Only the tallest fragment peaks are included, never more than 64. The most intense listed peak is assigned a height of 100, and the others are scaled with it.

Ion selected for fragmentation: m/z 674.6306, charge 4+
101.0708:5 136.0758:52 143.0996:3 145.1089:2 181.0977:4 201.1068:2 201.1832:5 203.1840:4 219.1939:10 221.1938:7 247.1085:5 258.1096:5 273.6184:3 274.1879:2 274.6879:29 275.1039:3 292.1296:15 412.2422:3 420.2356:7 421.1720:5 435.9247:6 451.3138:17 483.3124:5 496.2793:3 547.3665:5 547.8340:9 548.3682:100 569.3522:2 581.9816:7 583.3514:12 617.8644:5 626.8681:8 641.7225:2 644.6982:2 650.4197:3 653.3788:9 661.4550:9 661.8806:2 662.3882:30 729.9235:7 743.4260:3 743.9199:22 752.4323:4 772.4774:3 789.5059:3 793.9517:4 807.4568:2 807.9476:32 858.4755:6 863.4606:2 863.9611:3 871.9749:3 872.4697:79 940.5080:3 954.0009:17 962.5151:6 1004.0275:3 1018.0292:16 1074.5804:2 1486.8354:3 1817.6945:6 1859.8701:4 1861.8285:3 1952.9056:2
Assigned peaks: 451.31 [y1] | 548.37 [y2] | 274.69 [y2²⁺] | 661.46 [y3] | 789.51 [y4] | 420.24 [b1] | 483.31 [b3²⁺] | 547.83 [b4²⁺] | 583.35 [b5²⁺] | 626.87 [b6²⁺] | 662.39 [b7²⁺] | 1486.84 [b8] | 743.92 [b8²⁺] | 807.95 [b9²⁺] | 872.47 [b10²⁺] | 954.00 [b11²⁺] | 1018.03 [b12²⁺] | 1074.58 [b13²⁺] | 772.48 [y4-NH3] | 617.86 [b6-H2O²⁺] | 653.38 [b7-H2O²⁺] | 863.46 [b10-H2O²⁺] | 863.96 [b10-NH3²⁺] | 258.11 [int QE] | 292.13 [int YQ] | 421.17 [int YQE] | 101.07 [Q immonium] | 136.08 [Y immonium]
Rank 1: [+304.2054]-DIK[+304.2054]EASAYQEYQLPK[+304.2054] [firm, 99%]
Chemical formula: C101[13C]21H195N28[15N]3O36
Cleavages seen: 13 of 14
Measured neutral mass: 2694.493 Da

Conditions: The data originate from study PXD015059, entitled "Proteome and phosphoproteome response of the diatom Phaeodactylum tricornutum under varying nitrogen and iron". Sample species: Phaeodactylum tricornutum. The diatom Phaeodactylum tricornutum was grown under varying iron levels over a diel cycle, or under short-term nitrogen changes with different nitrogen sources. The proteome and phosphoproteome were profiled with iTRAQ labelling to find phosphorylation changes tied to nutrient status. Mass spectrometer used: LTQ Orbitrap Velos.